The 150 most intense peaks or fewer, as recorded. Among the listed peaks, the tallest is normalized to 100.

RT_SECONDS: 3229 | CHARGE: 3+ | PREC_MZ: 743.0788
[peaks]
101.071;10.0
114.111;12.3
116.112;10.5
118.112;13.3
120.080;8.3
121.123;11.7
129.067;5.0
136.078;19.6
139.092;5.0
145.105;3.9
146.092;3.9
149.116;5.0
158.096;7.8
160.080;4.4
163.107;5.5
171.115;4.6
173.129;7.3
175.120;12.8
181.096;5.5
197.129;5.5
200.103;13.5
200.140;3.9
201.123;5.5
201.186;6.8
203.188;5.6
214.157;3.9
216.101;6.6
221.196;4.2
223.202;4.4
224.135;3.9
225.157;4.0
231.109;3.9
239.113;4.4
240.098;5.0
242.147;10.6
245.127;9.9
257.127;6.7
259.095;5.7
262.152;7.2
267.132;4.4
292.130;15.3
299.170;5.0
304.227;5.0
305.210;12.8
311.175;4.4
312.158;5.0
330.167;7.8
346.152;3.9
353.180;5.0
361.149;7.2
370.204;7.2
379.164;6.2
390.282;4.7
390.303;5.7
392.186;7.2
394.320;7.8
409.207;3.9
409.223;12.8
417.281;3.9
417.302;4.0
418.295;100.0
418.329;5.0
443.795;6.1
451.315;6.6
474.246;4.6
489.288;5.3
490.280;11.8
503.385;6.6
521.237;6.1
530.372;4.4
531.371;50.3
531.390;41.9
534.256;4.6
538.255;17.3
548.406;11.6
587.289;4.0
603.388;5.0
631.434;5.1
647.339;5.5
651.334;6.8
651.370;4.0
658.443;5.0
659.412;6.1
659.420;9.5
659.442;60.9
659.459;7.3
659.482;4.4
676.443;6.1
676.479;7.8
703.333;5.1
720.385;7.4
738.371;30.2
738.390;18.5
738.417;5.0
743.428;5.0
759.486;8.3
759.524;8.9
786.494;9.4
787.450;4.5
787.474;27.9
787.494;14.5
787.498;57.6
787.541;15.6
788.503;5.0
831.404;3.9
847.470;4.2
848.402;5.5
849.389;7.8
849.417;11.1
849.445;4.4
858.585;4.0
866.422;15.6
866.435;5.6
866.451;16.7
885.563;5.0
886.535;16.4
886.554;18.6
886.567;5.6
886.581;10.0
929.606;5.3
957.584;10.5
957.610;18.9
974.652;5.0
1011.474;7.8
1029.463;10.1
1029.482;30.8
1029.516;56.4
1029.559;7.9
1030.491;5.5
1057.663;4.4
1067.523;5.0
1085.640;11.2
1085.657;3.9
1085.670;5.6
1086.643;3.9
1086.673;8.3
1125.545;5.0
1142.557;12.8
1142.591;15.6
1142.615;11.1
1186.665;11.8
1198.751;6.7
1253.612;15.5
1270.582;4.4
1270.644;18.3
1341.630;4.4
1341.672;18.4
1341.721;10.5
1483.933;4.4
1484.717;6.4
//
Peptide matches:
1) [iTRAQ8plex]-LLQQVAQIYQSIEFSR (99%)
Formula: C94[13C]7H163N26[15N]O29 | Calculated mass: 2226.2315 Da | Mass error: -7.6 ppm | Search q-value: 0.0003 | Protein match: Eukaryotic translation initiation factor 3 subunit A (EIF3A, A0ABI7WQT7) | Residues the ladder does not order: none
What each peak is:
175.12,y1
262.15,y2
409.22,y3
538.26,y4
651.33,y5
738.37,y6
866.44,y7
1029.52,y8
1142.59,y9
1270.64,y10
1341.67,y11
418.30,b1
531.39,b2
659.44,b3
787.50,b4
886.57,b5
957.61,b6
1085.67,b7
1198.75,b8
245.13,y2-NH3
392.19,y3-NH3
521.24,y4-NH3
849.42,y7-NH3
1011.47,y8-H2O
1125.55,y9-NH3
1253.61,y10-NH3
390.30,a1
503.39,a2
631.43,a3
929.61,a6
1057.66,a7
171.12,internal VA
173.13,internal SI-CO
200.10,internal AQ
201.12,internal SI
257.13,internal QQ
292.13,internal YQ
299.17,internal QVA
312.16,internal SIE-H2O
330.17,internal SIE
361.15,internal YQS-H2O
379.16,internal YQS
101.07,Imm-Q
136.08,Imm-Y
114.11,reporter ion
116.11,reporter ion
118.11,reporter ion
121.12,reporter ion
788.50,b4 M+1

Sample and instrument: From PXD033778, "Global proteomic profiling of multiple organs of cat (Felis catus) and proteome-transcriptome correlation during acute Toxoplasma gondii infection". Sample origin: Felis catus. Recorded for this sample: time: 7 days post-infection. Enzyme used for proteolysis: trypsin. MS instrument: TripleTOF 5600.